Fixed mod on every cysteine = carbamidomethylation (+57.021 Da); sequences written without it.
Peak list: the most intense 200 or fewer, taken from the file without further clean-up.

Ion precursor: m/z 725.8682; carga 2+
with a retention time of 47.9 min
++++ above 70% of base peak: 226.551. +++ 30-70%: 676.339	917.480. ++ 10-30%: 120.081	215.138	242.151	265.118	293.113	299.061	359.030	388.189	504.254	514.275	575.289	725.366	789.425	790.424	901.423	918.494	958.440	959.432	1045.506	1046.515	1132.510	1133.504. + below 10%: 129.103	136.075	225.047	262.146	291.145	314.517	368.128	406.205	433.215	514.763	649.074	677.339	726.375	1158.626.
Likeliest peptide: EYLQQLTAASNGR
Estimated confidence: very high, 99%
Modified residues: none; Formula: C61H99N19O22; Calculated mass: 1449.7212 Da; Error: +0.4 ppm; Matched intensity: 42%; Protein match: NAD-binding protein (FOMPIDRAFT_135765, S8E9E2); Residues: 132-144; Neutral mass: 1449.722 Da; Residues the ladder does not order: E1-Y2, L3-Q4, S10-R13
Peak assignments:
| m/z | ion |
|---|---|
| 136.08 | imm(Y) |
| 215.14 | int LT |
| 242.15 | int LQ |
| 265.12 | a2 |
| 293.11 | b2 |
| 388.19 | b3-H2O |
| 433.22 | y4 |
| 504.25 | y5 |
| 514.28 | y10-H2O 2+ |
| 514.76 | y10-NH3 2+ |
| 575.29 | y6 |
| 676.34 | y7 |
| 677.34 | y7 iso1 |
| 789.43 | y8 |
| 790.42 | y8 iso1 |
| 917.48 | y9 |
| 1158.63 | y11 |

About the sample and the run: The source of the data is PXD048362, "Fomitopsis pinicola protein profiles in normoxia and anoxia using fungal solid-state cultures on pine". The sample analysed here came from Fomitopsis pinicola. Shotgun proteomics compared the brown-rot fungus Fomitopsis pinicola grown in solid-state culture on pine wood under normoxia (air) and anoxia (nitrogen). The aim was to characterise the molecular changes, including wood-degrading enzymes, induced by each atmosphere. Proteins were proteolysed with trypsin. MS instrument: Orbitrap Exploris 480.